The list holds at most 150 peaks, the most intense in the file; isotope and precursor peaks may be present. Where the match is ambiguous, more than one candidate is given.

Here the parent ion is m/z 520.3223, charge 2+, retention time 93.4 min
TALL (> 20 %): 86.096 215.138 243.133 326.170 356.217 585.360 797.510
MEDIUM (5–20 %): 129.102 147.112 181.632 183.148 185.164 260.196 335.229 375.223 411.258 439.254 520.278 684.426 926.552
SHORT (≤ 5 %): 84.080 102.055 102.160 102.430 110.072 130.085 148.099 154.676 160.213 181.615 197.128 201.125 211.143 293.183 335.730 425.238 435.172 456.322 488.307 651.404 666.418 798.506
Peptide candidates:
* IELVPIDLK (0.99)
Mods: none | Molecular formula: C49H86N10O14 | Theoretical neutral mass: 1038.6325 Da | Precursor mass error: -2.4 ppm | Intensity explained: 86% | Measured neutral mass: 1038.630 Da | Stretches of unproven order: none
Explained peaks:
y5: 585.36
b2: 243.13
immonium L/I: 86.10
a2: 215.14
y7: 797.51
int(PID): 326.17
b3: 356.22
y2: 260.20
y6: 684.43
y8: 926.55
y3: 375.22
int(ELVP): 439.25
y1: 147.11
y1-H2O: 129.10
int(PI-CO): 183.15
int(PI): 211.14
y7 isotope: 798.51
y5++: 293.18
y1-NH3: 130.09
int(VPID): 425.24
y4: 488.31
immonium K-NH3: 84.08
y6-H2O: 666.42
immonium E: 102.06
int(VP): 197.13

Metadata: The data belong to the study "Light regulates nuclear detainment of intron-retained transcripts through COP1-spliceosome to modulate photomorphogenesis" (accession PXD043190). The sample analysed here came from Arabidopsis thaliana. Experimental condition: genotype: DCS2 overexpression (YFP tag); treatment: immunoprecipitation bait DCS2 (YFP tag). Enzyme: trypsin. Precursors were fragmented using HCD; instrument: Orbitrap Fusion.